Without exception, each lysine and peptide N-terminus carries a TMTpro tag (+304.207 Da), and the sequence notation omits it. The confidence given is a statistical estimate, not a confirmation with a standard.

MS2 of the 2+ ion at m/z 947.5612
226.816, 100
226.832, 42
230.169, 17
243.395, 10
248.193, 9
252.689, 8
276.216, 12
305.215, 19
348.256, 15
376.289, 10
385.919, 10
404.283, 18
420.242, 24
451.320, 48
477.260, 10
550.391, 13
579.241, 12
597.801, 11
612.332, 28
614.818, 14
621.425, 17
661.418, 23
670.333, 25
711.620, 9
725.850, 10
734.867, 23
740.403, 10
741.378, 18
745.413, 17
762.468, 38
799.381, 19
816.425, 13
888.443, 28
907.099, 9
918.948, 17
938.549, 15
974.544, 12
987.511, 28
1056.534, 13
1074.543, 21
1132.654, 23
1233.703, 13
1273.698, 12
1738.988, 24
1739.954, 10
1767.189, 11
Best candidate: VGTVTPN(+0.98)VAEAVK
Conf.: fairly high
Mods: deamidation on N7 | Molecular formula: C72[13C]14H146N16[15N]4O26 | Neutral mass: 1893.108 Da
Explained peaks:
* 305.215 = cleaved tag
* 376.289 = a1
* 404.283 = b1
* 451.320 = y1
* 550.391 = y2
* 621.425 = y3
* 661.418 = b4
* 762.468 = b5
* 938.549 = precursor-H2O^2
* 974.544 = b7
* 1132.654 = y8
* 1233.703 = y9
* 1273.698 = b10

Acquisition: The peptides come from proteins digested with trypsin. Measured on Orbitrap Fusion Lumos.